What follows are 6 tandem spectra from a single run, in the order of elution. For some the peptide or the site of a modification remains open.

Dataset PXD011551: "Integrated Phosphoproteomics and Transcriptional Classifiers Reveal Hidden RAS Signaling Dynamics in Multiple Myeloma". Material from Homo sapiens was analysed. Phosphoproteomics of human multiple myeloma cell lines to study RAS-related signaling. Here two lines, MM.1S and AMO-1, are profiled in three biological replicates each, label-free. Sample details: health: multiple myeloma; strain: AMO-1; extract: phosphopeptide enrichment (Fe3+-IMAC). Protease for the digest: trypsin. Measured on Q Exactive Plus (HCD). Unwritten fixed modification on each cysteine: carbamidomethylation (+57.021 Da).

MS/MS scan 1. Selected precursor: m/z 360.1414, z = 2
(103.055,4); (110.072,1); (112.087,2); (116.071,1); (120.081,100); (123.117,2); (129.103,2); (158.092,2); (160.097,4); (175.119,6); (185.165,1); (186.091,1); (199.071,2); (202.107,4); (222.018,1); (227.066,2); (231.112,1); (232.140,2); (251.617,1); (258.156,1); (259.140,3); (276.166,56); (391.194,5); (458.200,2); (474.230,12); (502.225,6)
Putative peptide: no confident match

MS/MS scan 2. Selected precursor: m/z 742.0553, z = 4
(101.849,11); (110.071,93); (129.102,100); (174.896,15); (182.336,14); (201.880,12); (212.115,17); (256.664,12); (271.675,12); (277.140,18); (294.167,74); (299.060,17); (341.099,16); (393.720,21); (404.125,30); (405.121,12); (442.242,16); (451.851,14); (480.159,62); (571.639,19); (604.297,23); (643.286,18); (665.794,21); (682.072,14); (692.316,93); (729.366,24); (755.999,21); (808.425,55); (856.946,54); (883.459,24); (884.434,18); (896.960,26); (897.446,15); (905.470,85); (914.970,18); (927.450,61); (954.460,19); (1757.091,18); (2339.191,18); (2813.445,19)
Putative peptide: not identified

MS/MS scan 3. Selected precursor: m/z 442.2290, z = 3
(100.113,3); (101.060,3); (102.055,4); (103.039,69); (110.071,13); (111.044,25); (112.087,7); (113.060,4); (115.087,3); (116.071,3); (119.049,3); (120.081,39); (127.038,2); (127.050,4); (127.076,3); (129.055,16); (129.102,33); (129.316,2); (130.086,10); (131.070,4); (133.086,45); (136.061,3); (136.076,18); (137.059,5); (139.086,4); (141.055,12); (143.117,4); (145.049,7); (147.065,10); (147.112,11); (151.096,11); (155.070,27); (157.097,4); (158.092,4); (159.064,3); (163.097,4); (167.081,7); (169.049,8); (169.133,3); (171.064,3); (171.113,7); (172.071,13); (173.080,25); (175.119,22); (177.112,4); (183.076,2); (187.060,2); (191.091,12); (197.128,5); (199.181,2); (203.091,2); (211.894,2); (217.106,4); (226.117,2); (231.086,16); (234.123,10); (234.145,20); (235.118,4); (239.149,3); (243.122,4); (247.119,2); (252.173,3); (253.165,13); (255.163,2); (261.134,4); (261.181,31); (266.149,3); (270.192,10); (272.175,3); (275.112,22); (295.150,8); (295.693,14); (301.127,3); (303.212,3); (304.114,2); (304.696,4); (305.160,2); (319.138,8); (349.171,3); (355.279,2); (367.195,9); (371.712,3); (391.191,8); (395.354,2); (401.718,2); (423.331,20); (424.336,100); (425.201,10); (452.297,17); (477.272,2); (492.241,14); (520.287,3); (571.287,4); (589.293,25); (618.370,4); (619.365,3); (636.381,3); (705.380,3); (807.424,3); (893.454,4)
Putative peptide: IGNFSTDIKDSK [85%]; alternatively none of these [15%]
Calculated mass: 1323.6670 Da
Identified fragments: F immonium = 120.081 | y1-H2O = 129.102 | y1-NH3 = 130.086 | a2 = 143.117 | y1 = 147.112 | b2 = 171.113 | y2 = 234.145 | y3 = 349.171 | y4 = 477.272 | y6 = 705.380 | y8 = 893.454

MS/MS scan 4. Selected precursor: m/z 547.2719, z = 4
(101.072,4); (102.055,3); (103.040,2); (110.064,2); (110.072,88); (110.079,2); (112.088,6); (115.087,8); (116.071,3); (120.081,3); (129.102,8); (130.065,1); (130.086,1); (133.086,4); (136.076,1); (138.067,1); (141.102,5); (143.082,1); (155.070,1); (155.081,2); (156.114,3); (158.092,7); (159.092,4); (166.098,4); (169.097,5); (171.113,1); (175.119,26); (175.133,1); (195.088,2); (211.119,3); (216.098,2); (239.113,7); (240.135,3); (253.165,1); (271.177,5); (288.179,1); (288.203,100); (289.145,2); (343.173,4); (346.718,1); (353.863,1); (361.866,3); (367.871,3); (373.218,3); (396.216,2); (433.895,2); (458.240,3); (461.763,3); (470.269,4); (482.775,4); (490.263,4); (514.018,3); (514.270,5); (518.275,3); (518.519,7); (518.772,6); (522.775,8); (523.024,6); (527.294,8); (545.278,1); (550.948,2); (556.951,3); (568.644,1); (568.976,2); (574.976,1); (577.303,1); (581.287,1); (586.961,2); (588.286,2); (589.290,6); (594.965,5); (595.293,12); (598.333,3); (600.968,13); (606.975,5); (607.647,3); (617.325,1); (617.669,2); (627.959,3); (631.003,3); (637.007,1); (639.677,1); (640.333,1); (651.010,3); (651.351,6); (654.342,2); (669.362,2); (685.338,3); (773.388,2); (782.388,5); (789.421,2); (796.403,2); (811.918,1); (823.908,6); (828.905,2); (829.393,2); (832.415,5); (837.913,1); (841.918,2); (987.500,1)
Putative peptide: HTEARPPRRES[Phospho]WISDIR [90%]
Calculated mass: 2185.0542 Da
Identified fragments: E immonium = 102.055 | H immonium = 110.072 | R-NH3 immonium = 112.088 | y1-NH3 = 158.092 | W immonium = 159.092 | y1 = 175.119 | a2 = 211.119 | b2 = 239.113 | y2-NH3 = 271.177 | y2 = 288.203 | b5-H2O(2+) = 289.145 | b9(3+) = 367.871 | y4 = 490.263 | p-H3PO4(4+) = 522.775 | p-H3PO4(4+) 13C = 523.024 | b5 = 595.293 | y14(3+) = 606.975 | y6 = 789.421

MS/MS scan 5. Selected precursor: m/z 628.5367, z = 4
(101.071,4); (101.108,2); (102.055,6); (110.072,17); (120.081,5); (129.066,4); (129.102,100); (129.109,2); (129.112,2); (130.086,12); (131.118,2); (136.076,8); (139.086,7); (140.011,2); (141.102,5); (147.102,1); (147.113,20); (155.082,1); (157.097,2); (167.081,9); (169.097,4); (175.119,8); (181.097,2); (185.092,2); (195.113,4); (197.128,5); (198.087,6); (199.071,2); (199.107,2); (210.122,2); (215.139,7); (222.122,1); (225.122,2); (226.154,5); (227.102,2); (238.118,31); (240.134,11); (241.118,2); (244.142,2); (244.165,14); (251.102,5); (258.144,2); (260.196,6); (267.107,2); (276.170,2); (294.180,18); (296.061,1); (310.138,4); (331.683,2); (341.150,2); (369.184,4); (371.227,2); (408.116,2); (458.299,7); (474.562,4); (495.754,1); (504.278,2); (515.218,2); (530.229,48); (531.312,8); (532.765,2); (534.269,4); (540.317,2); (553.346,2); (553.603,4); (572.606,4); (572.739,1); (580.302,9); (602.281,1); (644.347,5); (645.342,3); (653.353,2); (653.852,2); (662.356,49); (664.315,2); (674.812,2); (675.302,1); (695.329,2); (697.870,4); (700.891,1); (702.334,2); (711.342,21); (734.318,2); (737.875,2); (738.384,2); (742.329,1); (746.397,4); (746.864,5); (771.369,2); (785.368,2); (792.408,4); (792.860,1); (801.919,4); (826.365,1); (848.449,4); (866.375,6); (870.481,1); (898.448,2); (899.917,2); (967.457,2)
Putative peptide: not identified

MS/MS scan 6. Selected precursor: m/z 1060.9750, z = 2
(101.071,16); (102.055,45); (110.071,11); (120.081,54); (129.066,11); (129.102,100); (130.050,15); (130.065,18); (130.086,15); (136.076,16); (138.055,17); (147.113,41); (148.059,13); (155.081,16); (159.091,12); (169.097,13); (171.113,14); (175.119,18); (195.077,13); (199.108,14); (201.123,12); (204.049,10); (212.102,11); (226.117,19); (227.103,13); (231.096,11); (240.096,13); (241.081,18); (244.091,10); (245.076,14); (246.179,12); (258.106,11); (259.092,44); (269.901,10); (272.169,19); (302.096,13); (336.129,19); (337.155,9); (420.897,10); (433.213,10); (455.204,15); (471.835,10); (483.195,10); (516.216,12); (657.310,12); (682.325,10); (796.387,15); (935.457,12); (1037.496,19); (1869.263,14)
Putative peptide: unknown